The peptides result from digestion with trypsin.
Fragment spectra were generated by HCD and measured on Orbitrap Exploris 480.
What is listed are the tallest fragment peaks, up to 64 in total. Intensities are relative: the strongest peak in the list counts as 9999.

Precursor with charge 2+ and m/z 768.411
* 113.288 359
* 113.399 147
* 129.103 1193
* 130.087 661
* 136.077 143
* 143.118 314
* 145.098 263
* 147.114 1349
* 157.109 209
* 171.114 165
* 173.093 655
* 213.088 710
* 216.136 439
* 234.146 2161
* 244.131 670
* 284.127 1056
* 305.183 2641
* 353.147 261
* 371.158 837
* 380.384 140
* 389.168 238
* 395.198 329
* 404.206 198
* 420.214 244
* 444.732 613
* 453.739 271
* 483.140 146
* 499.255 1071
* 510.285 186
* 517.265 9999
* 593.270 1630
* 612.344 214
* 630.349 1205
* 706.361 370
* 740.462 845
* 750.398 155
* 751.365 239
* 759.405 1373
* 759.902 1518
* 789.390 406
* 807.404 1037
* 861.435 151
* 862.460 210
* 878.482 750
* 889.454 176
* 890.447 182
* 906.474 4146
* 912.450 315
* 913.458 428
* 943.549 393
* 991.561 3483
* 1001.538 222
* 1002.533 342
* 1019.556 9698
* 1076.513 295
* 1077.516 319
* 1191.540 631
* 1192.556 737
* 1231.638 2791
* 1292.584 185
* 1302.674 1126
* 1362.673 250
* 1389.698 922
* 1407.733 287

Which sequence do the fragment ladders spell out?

Precursor: m/z 768.411; charge: 2+; neutral mass: 1534.807 Da.

y series read C-terminus first; origin at water plus a proton (19.018):
y1 147.114: +128.096 = K
y2 234.146: +87.032 = S
y3 305.183: +71.037 = A
y4 420.214: +115.031 = D
y5 517.265: +97.051 = P
y6 630.349: +113.084 = L/I
y(n) 943.549: +313.200 = unidentified residues
Remaining mass between the last y ion and MH+: 592.27 = unidentified residues

b ladder as read from the N-terminus, with a proton (1.007) as the base:
b(n) 593.270: +592.263 = unidentified residues
b(n) 706.361: +113.091 = L/I
b(n) 807.404: +101.043 = T
b(n) 906.474: +99.070 = V
b(n) 1019.556: +113.082 = L/I
b(n) 1231.638: +212.082 = a gap that may be D + P (this step gives no order)
b(n) 1302.674: +71.036 = A
b(n) 1389.698: +87.024 = S
MH+ - H2O - last b ion: 128.11 = K

These steps get as far as [592.263]LTVLPDASK, leaving the gaps open. L = Leu or Ile.

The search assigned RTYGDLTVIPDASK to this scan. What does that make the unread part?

RTYGD weighs 592.261, for the gap of 592.263.
Its calculated mass is 1534.799 Da, and the precursor gives 1534.807.

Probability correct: 99%
Fragment ions:
129.103  y1-H2O
130.087  y1-NH3
136.077  immonium Y
147.114  y1
213.088  int(PD)
216.136  y2-H2O
234.146  y2
284.127  int(PDA)
305.183  y3
371.158  int(PDAS)
395.198  b7-H2O^2+
404.206  b7^2+
420.214  y4
444.732  b8-H2O^2+
453.739  b8^2+
499.255  y5-H2O
510.285  b9^2+
517.265  y5
593.270  b5
612.344  y6-H2O
630.349  y6
706.361  b6
759.405  p-H2O^2+
759.902  p-NH3^2+
789.390  b7-H2O
807.404  b7
878.482  a8
889.454  b8-NH3
906.474  b8
943.549  y9
991.561  a9
1001.538  b9-H2O
1002.533  b9-NH3
1019.556  b9
1231.638  b11
1302.674  b12
1362.673  y13-NH3
1389.698  b13